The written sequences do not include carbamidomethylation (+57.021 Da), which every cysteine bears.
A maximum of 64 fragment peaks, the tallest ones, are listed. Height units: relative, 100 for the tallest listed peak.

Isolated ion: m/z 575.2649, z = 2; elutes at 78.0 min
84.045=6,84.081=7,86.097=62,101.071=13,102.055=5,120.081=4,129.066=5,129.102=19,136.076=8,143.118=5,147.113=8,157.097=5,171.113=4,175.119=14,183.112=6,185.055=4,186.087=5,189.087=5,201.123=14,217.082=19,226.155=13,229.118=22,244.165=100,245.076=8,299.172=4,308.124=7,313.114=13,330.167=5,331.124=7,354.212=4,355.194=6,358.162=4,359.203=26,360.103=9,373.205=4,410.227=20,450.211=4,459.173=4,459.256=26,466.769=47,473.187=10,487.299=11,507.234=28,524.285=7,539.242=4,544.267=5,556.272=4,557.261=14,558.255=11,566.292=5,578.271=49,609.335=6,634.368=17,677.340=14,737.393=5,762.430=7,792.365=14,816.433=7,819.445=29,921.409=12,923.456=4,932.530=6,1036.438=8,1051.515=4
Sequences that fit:
- LDEDVAGGMSR: 99%
Mods: none
Explained intensity: 35%
Cleavages seen: 8 of 10
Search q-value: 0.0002
Measured neutral mass: 1148.515 Da
Stretches of unproven order: G8-S10
Peaks accounted for: {"84.05": "Imm-E-H2O", "86.10": "Imm-L/I", "102.06": "Imm-E", "175.12": "y1", "186.09": "internal-AGG", "201.12": "a2", "229.12": "b2", "330.17": "a3", "358.16": "b3", "360.10": "internal-DED", "450.21": "y4", "459.17": "internal-DEDV", "473.19": "b4", "507.23": "y5", "578.27": "y6", "677.34": "y7", "792.37": "y8", "921.41": "y9", "1036.44": "y10"}
Probable second peptide in the scan: TDIGQFKPSR, charge 2, m/z 574.81; its peaks: b2 217.08, y3 359.20, y4 487.30, y5 634.37, y6 762.43, y7 819.45, y8 932.53

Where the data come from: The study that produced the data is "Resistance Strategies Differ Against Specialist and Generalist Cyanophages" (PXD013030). Sample details: organism: Synechococcus; treatment: uninfected. For digestion, trypsin was used. Instrument = Q Exactive; fragmentation = HCD.